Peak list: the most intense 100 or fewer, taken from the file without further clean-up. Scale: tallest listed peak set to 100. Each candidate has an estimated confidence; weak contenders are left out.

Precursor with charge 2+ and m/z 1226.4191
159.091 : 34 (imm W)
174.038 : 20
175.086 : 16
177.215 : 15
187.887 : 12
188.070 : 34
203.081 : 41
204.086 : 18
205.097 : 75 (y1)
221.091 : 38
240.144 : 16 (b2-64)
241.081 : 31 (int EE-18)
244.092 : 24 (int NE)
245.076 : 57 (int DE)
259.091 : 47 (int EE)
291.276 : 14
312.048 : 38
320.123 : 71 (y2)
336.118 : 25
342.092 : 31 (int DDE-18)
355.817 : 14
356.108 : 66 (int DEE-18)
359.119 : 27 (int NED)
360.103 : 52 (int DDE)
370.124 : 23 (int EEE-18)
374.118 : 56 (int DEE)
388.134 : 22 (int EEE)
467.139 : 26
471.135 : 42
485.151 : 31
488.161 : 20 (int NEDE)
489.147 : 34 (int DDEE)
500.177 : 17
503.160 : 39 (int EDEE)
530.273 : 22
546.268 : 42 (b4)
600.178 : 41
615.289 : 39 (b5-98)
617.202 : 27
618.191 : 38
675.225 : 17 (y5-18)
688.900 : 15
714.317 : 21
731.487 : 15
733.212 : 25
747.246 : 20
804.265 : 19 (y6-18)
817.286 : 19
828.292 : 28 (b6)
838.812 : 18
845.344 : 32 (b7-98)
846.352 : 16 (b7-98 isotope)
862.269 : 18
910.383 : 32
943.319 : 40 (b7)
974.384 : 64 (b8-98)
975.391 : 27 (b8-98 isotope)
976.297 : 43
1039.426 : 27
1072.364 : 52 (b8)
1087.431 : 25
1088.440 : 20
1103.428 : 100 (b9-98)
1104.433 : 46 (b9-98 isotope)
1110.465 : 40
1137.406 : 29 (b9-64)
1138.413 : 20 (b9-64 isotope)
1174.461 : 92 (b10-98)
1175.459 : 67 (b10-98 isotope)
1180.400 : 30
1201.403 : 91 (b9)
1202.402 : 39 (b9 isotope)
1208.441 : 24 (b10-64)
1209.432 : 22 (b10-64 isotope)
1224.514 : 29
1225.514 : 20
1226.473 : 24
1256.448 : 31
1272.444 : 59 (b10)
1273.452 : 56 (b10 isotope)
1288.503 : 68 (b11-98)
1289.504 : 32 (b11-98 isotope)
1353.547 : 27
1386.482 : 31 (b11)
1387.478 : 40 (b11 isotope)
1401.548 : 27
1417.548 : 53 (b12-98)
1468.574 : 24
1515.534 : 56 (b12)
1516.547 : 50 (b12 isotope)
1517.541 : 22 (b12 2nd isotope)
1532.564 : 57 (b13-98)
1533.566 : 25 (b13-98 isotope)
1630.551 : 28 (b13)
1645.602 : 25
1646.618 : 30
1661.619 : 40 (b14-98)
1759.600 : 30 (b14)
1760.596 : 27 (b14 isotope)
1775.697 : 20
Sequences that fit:
1. M(+15.99)RLES(+79.97)DDEEANEDEEEDDW [95%]
Modified residues: oxidation on M1 and phosphorylation on S5
Chemical formula: C93H135N24O50PS
Theoretical neutral mass: 2450.8217 Da
Bond coverage: 12 of 18
Observed mass: 2450.824 Da
Order taken from the database: M1-E4, S5-D6, E15-D17

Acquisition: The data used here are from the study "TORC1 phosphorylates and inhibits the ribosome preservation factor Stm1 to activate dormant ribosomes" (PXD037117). The study covers Saccharomyces cerevisiae and Homo sapiens. Experimental condition: extract: phosphopeptides (Fe(III)-IMAC enrichment). Instrument for these spectra: Orbitrap Fusion Lumos.